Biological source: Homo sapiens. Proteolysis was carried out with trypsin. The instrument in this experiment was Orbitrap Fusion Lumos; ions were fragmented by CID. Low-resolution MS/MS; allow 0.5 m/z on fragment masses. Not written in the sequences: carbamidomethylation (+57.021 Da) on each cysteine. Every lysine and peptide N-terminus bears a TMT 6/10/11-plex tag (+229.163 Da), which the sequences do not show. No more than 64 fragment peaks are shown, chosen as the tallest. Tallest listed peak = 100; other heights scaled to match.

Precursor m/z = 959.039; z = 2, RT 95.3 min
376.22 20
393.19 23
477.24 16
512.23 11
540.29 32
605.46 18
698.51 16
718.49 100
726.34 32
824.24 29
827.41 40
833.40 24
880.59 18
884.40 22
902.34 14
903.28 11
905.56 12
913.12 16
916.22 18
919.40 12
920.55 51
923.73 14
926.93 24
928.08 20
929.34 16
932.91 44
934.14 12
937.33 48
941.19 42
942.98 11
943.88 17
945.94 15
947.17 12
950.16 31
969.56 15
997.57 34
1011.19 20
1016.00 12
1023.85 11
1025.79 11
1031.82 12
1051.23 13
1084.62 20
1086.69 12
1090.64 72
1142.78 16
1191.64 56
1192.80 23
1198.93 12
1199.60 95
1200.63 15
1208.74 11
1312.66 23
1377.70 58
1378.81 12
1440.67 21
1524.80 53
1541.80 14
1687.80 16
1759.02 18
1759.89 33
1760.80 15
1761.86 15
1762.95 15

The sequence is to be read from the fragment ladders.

The precursor ion at m/z 959.039 carries charge 2+, so its neutral mass is 1916.063 Da.

y ladder, starting at 19.018 for water plus a proton, read from the C-terminus:
y1 376.22: +357.20 = K(+229.16)
y2 477.24: +101.02 = T
y3 605.46: +128.22 = Q
y4 718.49: +113.03 = L/I
y5 833.40: +114.91 = D
y6 920.55: +87.15 = S
y8 1090.64: +170.09 = a gap (could be A + V, or G + L/I, in either order)
y9 1191.64: +101.00 = T
y10 1377.70: +186.06 = W
y11 1524.80: +147.10 = F
Going from the last y ion to the whole peptide (MH+): 392.27 = Y with the terminal +229.16

Reading from the N-terminal end, the b series starts at a proton (1.007):
b1 393.19: +392.18 = Y with the terminal +229.16
b2 540.29: +147.10 = F
b3 726.34: +186.05 = W
b4 827.41: +101.07 = T
b5 884.40: +56.99 = G
b6 997.57: +113.17 = L/I
b7 1084.62: +87.05 = S
b8 1199.60: +114.98 = D
b9 1312.66: +113.06 = L/I
b10 1440.67: +128.01 = Q
b11 1541.80: +101.13 = T
From the final b ion to the whole peptide (MH+ minus water): 357.26 = K(+229.16)

Result: YFWTGLSDIQTK, 1916.045 Da (calculated). Caveat: nothing in these steps tells L from I.

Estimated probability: 99%
Ions assigned:
y1	376.22
b1	393.19
y2	477.24
a2	512.23
b2	540.29
y3	605.46
a3	698.51
y4	718.49
b3	726.34
b4	827.41
y5	833.40
b5	884.40
y6	920.55
parent-H2O^2	950.16
a6	969.56
b6	997.57
b7	1084.62
y8	1090.64
y9	1191.64
y9 isotope	1192.80
b8	1199.60
b8 isotope	1200.63
b9	1312.66
y10	1377.70
y10 isotope	1378.81
b10	1440.67
y11	1524.80
b11	1541.80